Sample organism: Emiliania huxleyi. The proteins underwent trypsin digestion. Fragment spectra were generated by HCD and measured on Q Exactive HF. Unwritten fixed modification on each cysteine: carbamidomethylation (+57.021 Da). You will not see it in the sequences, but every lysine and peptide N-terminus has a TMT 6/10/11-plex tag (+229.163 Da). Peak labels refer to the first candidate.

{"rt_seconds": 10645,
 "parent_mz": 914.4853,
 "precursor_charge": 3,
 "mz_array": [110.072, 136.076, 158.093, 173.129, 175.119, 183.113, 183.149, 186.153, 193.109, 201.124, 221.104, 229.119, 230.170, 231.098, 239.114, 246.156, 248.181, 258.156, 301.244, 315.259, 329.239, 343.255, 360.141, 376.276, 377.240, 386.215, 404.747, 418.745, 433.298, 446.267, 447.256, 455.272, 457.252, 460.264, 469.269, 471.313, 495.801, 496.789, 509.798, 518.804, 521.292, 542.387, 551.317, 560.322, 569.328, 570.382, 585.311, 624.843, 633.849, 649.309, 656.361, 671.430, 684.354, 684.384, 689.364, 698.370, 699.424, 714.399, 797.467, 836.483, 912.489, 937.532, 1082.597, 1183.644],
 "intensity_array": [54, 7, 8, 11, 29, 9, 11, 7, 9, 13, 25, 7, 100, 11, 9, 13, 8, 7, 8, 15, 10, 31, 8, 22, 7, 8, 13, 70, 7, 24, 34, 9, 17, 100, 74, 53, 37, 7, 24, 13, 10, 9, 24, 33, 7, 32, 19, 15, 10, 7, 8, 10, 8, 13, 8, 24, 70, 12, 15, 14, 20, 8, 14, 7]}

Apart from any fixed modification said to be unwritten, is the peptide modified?
Yes, the peptide has oxidation on M21.

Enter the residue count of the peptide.
Residue count: 22.

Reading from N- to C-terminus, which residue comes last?
Arginine, written R.

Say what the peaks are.
y1 +R at 175.119, y5 at 649.309, b1 +I at 343.255, b2 +Q at 471.313, b3 +V at 570.382, b4 +E at 699.424, b5 +H at 836.483, b5++ at 418.745, b6 +T at 937.532, b6++ at 469.269, b7++ +V at 518.804, b8++ +T at 569.328, b9++ +E at 633.849, b10++ +E at 698.370, y1-NH3 at 158.093, y2-CH4SO at 258.156, y3-CH4SO at 386.215, y4-CH4SO at 457.252, y5-CH4SO at 585.311, y6-CH4SO at 684.384, y7-CH4SO at 797.467, y8-CH4SO at 912.489, y10-CH4SO at 1082.597, y11-CH4SO at 1183.644, b6-H2O++ at 460.264, b7-H2O++ at 509.798, b8-H2O++ at 560.322, b9-H2O++ at 624.843, b10-H2O++ at 689.364, a1 at 315.259, a3 at 542.387, a4 at 671.430, internal TV-CO at 173.129, internal TV-H2O at 183.113, internal TV at 201.124, internal HT-H2O at 221.104, internal VE at 229.119, internal TE at 231.098, internal HT at 239.114, internal TEE at 360.141, imm(H) at 110.072, whole tag at 230.170

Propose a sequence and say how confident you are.
IQVEHTVTEEVTGIDLVQAQM[+15.9949]R (confidence 99%)

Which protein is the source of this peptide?
pyruvate carboxylase (EHUX00137_LOCUS17370, A0A7S3SBE0), residues 394 to 415; the same sequence is also encoded elsewhere (other genes: 2).

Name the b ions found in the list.
b1, b2, b3, b4, b5, b6, b7, b8, b9 and b10.